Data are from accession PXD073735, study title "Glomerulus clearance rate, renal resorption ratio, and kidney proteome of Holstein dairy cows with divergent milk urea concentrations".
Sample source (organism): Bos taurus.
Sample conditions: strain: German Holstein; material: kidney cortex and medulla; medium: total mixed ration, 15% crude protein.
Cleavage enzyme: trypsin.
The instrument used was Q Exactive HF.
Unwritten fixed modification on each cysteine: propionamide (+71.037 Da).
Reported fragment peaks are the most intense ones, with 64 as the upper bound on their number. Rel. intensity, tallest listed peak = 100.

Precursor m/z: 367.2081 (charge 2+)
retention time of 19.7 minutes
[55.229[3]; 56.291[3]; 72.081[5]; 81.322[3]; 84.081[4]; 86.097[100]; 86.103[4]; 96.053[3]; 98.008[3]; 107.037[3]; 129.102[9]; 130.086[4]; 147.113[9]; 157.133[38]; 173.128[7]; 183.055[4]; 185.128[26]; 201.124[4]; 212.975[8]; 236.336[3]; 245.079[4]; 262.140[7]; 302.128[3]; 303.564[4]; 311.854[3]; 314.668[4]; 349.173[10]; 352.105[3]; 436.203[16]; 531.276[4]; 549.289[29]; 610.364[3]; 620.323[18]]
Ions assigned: y1 +K = 147.113 | y2 +D = 262.140 | y3 +S = 349.173 | y4 +S = 436.203 | y5 +L = 549.289 | y6 +A = 620.323 | b2 +LA = 185.128 | y1-18 = 129.102 | y1-17 = 130.086 | y5-18 = 531.276 | a2 = 157.133 | internal LS-28 = 173.128 | internal LS = 201.124 | imm. K-17 = 84.081 | imm. L/I = 86.097
Candidates, best first: {"LALSSDK": "very strong"}
Modifications: none; Formula: C31H56N8O12; Theoretical neutral mass: 732.4018 Da; Precursor mass error: -0.2 ppm; Matched intensity: 82%; Backbone bonds with an ion: 6 of 6; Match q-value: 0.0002